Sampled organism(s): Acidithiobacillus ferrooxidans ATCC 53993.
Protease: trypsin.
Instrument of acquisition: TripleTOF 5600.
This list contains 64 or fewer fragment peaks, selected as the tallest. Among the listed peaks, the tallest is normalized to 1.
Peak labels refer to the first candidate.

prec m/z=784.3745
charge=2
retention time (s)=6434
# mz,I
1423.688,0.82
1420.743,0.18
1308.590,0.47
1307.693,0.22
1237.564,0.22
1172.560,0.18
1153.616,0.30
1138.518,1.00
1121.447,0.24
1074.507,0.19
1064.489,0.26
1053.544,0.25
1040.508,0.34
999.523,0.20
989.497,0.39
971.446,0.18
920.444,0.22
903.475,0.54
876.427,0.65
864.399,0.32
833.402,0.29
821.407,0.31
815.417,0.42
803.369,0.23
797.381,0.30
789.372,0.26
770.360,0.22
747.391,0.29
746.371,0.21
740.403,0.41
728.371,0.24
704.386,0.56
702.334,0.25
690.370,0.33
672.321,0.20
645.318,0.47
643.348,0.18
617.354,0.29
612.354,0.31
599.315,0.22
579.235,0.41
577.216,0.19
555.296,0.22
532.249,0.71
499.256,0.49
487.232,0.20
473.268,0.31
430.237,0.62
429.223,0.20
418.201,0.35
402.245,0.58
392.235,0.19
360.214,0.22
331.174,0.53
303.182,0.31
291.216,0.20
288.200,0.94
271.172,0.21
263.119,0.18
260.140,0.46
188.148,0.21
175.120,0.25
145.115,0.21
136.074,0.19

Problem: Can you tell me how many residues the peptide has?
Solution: 13 residues.

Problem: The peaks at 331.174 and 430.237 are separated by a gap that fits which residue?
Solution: For a gap of 99.063, the match is valine (V), with residue mass 99.068.

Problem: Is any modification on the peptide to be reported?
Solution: Yes. Reportable: an iTRAQ 4-plex tag on the N-terminus and methylthio (MMTS) blocking on C4.

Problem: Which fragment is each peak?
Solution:
- 175.120: y1
- 288.200: y2
- 617.354: y5
- 704.386: y6
- 876.427: y8
- 1138.518: y10
- 1237.564: y11
- 260.140: b1
- 331.174: b2
- 430.237: b3
- 579.235: b4
- 1064.489: b9
- 271.172: y2-NH3
- 303.182: a2
- 402.245: a3

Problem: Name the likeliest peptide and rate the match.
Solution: [+144.1021]-DAVC[+45.9877]IGDSITDLR
Confidence in the match: confident
Runners-up: none

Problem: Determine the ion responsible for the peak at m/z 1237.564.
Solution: What appears at m/z 1237.564 is y11, namely the last 11 residues (VCIGDSITDLR), charge 1+.

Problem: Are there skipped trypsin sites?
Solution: Count: 0.